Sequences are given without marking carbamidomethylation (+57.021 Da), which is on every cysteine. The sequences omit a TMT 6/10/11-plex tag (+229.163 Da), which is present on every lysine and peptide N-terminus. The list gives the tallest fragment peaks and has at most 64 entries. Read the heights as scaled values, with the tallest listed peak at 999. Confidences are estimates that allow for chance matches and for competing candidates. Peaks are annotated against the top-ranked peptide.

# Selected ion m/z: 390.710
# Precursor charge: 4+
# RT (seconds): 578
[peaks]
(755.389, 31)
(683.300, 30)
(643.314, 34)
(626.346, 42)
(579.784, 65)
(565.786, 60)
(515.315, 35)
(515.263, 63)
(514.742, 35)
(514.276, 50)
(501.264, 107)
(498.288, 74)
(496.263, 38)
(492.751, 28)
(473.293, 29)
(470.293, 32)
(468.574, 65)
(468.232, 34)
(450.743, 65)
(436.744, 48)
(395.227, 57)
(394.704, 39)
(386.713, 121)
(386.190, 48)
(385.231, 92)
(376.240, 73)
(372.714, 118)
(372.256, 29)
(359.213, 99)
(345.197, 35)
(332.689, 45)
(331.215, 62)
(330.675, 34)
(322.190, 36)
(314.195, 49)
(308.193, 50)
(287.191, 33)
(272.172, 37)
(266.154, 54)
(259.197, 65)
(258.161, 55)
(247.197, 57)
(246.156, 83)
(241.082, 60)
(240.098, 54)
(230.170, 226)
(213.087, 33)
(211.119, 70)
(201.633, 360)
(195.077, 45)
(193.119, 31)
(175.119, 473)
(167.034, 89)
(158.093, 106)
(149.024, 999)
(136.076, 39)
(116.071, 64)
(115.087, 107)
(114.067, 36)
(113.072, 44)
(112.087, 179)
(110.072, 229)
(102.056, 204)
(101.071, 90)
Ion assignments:
| m/z | ion |
|---|---|
| 175.12 | y1 |
| 201.63 | y3^2+ |
| 266.15 | y4^2+ |
| 330.68 | y5^2+ |
| 394.70 | y6^2+ |
| 359.21 | b1 |
| 515.32 | b2 |
| 258.16 | b2^2+ |
| 322.19 | b3^2+ |
| 386.71 | b4^2+ |
| 450.74 | b5^2+ |
| 515.26 | b6^2+ |
| 579.78 | b7^2+ |
| 158.09 | y1-17 |
| 314.20 | y2-17 |
| 385.23 | y3-17 |
| 193.12 | y3-17^2+ |
| 514.28 | y4-17 |
| 643.31 | y5-17 |
| 386.19 | y6-17^2+ |
| 514.74 | y8-17^2+ |
| 498.29 | b2-17 |
| 626.35 | b3-17 |
| 755.39 | b4-17 |
| 101.07 | imm Q |
| 102.06 | imm E |
| 112.09 | imm R-17 |
| 230.17 | whole tag |
Candidate sequences:
* ERQEQEEARR	99%
Elemental formula: C59[13C]4H107N22[15N]O23 | Monoisotopic mass: 1558.8015 Da | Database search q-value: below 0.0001 | Source protein: Src substrate cortactin (Cttn, Q60598) | Position in protein: 380-389 | Neutral mass: 1558.811 Da | Residues the ladder does not order: A8-R9

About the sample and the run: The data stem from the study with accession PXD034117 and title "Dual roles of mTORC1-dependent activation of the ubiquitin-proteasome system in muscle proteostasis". The sample originates from Mus musculus. Proteolysis: trypsin. The measurements were made on Q Exactive HF.